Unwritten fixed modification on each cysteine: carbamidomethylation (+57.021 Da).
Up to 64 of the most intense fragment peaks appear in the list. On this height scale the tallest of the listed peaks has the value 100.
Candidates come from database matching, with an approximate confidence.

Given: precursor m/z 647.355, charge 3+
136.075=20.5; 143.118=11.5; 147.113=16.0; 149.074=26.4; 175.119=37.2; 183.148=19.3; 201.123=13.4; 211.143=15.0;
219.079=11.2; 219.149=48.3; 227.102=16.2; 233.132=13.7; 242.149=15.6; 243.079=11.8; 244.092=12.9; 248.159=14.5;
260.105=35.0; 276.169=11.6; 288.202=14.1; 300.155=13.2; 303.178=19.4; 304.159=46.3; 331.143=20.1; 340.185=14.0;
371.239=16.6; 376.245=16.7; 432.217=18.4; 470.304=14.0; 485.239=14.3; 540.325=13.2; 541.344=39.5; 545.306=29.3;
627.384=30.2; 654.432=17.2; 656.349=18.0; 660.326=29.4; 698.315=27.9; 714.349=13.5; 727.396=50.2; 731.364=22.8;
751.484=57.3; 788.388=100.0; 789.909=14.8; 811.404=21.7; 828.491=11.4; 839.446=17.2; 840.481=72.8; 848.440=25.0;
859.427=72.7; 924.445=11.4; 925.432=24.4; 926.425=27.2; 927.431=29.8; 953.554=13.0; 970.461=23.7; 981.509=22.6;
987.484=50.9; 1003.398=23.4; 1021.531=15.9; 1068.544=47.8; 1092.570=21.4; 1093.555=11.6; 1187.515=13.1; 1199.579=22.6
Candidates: {"DKEVLAALIQAGADLEQR": "99%"}
Modified residues: none | Intensity explained: 39% | Bond coverage: 12 of 17 | From protein: Ankyrin repeat and FYVE domain-containing protein 1 (100119128, A0A7M7IPU0) | Position in protein: 567-584
Fragment ions: 175.119 y1+ | 303.178 y2+ | 432.217 y3+ | 545.306 y4+ | 660.326 y5+ | 731.364 y6+ | 788.388 y7+ | 859.427 y8+ | 987.484 y9+ | 656.349 b6+ | 727.396 b7+ | 840.481 b8+ | 953.554 b9+ | 714.349 y6-NH3+ | 970.461 y9-NH3+ | 485.239 y9-H2O++ | 227.102 b2-NH3+ | 244.092 internal-GAD | 300.155 internal-ADL
Likely also present: MQAALDLMSGILHAADER, charge 3, m/z 647.99; its peaks: 260.105 b2+ | 304.159 y2+ | 331.143 b3+ | 698.315 y6+ | 811.404 y7+ | 981.509 y9+ | 1068.544 y10+ | 1199.579 y11+

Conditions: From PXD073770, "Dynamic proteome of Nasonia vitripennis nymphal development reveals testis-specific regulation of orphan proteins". Sample from Nasonia vitripennis. Proteolysis: trypsin. Tandem mass spectra were obtained on Q Exactive HF.